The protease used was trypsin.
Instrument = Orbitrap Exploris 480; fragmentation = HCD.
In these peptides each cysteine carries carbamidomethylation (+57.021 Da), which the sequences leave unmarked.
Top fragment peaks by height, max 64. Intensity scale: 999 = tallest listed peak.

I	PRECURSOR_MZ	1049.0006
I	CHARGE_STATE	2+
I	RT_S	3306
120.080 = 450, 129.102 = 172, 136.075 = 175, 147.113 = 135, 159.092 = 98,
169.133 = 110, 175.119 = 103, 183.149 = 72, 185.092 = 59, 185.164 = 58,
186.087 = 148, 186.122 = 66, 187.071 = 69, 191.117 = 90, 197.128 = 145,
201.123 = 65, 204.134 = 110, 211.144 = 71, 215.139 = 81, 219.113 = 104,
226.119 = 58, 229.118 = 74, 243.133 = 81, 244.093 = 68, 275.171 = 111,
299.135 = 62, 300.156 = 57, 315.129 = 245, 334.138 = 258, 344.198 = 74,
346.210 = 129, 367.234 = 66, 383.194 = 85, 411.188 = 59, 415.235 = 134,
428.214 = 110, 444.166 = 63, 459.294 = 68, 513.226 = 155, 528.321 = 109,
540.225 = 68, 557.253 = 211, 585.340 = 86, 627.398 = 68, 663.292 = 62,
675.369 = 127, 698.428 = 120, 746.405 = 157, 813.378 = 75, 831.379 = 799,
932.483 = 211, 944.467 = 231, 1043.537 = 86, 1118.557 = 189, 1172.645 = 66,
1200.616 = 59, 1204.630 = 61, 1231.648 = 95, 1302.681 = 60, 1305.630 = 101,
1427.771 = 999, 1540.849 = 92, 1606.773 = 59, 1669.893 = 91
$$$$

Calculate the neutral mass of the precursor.
Computed: 2095.987 Da. Method: (m/z − 1.00728) × 2.

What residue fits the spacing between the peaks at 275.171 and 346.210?
The spacing comes out at 71.039. That corresponds to alanine (A), residue mass 71.037.

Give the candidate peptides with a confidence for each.
1. FADASTDSALWWASEIAAGK [high, 99%]

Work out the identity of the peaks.
ion	m/z
F immonium	120.08
y1-H2O	129.10
y1	147.11
W immonium	159.09
y2-H2O	186.12
a2	191.12
y2	204.13
b2	219.11
y3	275.17
b3	334.14
y4	346.21
y5	459.29
y7	675.37
y8	746.41
y9	932.48
y10	1118.56
y11	1231.65
y12	1302.68

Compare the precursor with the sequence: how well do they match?
The calculated m/z comes out at 1048.9998, for an error of +0.7 ppm.